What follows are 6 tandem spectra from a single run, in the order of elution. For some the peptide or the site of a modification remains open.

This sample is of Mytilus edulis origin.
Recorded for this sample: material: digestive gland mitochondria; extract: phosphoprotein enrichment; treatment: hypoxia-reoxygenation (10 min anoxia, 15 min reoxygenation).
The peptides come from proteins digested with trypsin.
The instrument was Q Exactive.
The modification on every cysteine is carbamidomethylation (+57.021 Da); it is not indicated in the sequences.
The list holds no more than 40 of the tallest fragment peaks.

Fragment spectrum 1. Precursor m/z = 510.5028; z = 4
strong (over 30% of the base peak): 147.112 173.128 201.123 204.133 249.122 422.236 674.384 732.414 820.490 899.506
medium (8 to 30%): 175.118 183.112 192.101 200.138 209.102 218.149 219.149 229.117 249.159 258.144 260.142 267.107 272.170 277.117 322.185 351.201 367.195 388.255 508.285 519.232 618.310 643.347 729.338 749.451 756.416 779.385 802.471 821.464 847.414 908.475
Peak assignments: 147.112 y1 +K, 218.149 y2 +A, 618.310 y6, 847.414 y8 +TQ, 229.117 b2 +VE, 200.138 y2-H2O, 729.338 y7-NH3, 201.123 a2, 322.185 int(HAL)
Interpretation: VEVFEHALEHTQGDDLAK via the M+1 peak, probability 90%

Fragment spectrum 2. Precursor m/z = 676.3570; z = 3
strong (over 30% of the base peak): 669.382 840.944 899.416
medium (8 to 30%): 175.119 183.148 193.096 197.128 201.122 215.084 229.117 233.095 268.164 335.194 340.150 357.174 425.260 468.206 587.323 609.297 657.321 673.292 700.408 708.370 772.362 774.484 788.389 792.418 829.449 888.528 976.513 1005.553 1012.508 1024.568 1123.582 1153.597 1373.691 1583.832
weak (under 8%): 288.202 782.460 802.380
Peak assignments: 175.119 y1 +R, 288.202 y2 +I, 425.260 y3 +H, 669.382 y5 +PF, 335.194 y5 2+, 782.460 y6 +I, 1024.568 y9 +GGQ, 1373.691 y12 +GYE, 1583.832 y14 +PL, 792.418 y14 2+, 840.944 y15 2+ +P, 233.095 b2 +MT, 215.084 b2-H2O, 268.164 int(PLG), 657.321 int(PPLGYE)
Interpretation: MTLPPLGYEGGQIPFHIR via the M+1 peak, probability 99%

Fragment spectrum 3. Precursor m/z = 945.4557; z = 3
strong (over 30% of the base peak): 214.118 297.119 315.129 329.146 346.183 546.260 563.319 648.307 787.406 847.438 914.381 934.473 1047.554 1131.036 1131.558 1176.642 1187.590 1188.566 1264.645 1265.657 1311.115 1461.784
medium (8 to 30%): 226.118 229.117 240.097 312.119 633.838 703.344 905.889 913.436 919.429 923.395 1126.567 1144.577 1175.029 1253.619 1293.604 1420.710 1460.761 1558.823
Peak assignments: 1131.036 y19 2+, 1187.590 y20 2+ +L, 214.118 b2 +NV, 329.146 b3 +D, 312.119 b3-NH3
Interpretation: NVDMLSEMIQDHDEPILNHLQDVK via the M+1 peak, probability 55%

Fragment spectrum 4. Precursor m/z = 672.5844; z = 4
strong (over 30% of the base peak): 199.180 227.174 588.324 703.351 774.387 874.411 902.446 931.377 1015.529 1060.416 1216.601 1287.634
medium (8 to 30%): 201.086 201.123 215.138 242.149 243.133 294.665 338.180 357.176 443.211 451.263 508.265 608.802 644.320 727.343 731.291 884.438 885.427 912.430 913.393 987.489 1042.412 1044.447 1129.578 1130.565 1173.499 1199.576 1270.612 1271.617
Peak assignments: 338.180 y2 +YR, 451.263 y3 +L, 588.324 y4 +H, 294.665 y4 2+, 703.351 y5 +D, 774.387 y6 +A, 902.446 y7 +Q, 1015.529 y8 +L, 508.265 y8 2+, 1129.578 y9 +N, 1216.601 y10 +S, 608.802 y10 2+, 1287.634 y11 +A, 644.320 y11 2+, 227.174 b2 +LL, 884.438 y7-H2O, 885.427 y7-NH3, 443.211 y7-NH3 2+, 1199.576 y10-NH3, 1270.612 y11-NH3, 727.343 b13-NH3 2+, 199.180 a2, 201.086 int(EA), 215.138 int(LE-CO), 242.149 int(LQ), 243.133 int(LE), 1271.617 y11-NH3 isotope
Interpretation: LLEN(+0.98)GDKWEAEIASNLQADHLYR via the M+1 peak, probability 80% / LLENGDKWEAEIASNLQADHLYR via the M+2 peak, probability 5%
The 1 Da shift has two readings: isotope or deamidation.

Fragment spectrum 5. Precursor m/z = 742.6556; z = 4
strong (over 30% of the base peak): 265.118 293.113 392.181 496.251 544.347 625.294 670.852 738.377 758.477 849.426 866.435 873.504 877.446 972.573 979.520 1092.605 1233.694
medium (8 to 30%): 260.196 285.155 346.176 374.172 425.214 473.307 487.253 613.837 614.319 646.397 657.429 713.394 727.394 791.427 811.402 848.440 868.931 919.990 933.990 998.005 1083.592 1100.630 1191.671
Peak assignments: 260.196 y2 +LK, 473.307 y4 +NV, 544.347 y5 +A, 657.429 y6 +L, 758.477 y7 +T, 873.504 y8 +D, 972.573 y9 +V, 1100.630 y10 +Q, 646.397 b6, 670.852 b12 2+, 727.394 b13 2+ +I, 791.427 b14 2+ +Q, 877.446 b16 2+ +DG, 933.990 b17 2+ +L, 868.931 b16-NH3 2+, 285.155 int(ANV)
Interpretation: KVFASISDQLHNIQDGLQVDTLANVLK via the M+1 peak, probability 99%

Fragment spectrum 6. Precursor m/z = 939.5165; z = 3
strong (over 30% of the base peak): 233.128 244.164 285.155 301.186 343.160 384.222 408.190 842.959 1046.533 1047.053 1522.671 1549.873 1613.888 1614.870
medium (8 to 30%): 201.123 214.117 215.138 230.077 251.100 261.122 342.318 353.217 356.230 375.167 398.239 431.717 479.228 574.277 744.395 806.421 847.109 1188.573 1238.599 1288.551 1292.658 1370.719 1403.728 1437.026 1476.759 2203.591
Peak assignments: 244.164 y2 +PK, 1403.728 y12, 1613.888 y14 +PL, 842.959 y15 2+ +A, 285.155 b3 +VAN, 384.222 b4 +V, 1549.873 y14-CH4SO, 356.230 a4, 375.167 int(NPY), 398.239 int(ANVI), 408.190 int(PYF), 479.228 int(PYFA)
Interpretation: VANVILNPYFAPLM(+15.99)ATDEELKLLPK via the M+1 peak, probability 85%